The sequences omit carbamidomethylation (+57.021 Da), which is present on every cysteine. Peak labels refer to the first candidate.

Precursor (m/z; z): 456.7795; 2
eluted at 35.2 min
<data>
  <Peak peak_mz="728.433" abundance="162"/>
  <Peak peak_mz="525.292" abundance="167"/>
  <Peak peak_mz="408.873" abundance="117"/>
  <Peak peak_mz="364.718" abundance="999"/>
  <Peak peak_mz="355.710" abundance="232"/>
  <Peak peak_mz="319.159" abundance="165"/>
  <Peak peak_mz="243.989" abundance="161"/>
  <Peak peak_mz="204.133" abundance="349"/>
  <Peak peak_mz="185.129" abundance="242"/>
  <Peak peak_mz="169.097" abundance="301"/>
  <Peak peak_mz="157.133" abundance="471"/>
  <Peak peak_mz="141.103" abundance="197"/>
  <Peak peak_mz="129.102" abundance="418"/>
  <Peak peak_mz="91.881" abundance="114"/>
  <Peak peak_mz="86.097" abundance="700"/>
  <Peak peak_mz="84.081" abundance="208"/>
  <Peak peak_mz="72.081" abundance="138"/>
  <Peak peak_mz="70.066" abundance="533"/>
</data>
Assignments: y2 = 204.133, y3 = 319.159, y7 = 728.433, y7++ = 364.718, b2 = 185.129, y1-H2O = 129.102, y7-H2O++ = 355.710, a2 = 157.133, AP-CO internal = 141.103, AP internal = 169.097, immonium P = 70.066, immonium K-NH3 = 84.081, immonium L/I = 86.097
Putative peptide: IAPALKDGK
Reliability: 0.90
Also possible: n/a
Theoretical neutral mass: 911.5440 Da
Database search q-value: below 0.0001
Protein match: 2,3-bisphosphoglycerate-dependent phosphoglycerate mutase (gpmA, Q04JB4)
Order taken from the database: I1-A2, P3-K6, G8-K9

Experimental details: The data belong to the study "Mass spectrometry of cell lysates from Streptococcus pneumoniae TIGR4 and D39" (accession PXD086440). The study's record names Streptococcus pneumoniae TIGR4 and Streptococcus pneumoniae D39. Recorded for this sample: strain: D39; genotype: wild type; material: cell lysate; extract: size-exclusion fractions 4-5, >10 kDa, SDS-PAGE band. Enzymatic digestion was performed using trypsin. For these measurements the instrument was Q Exactive HF.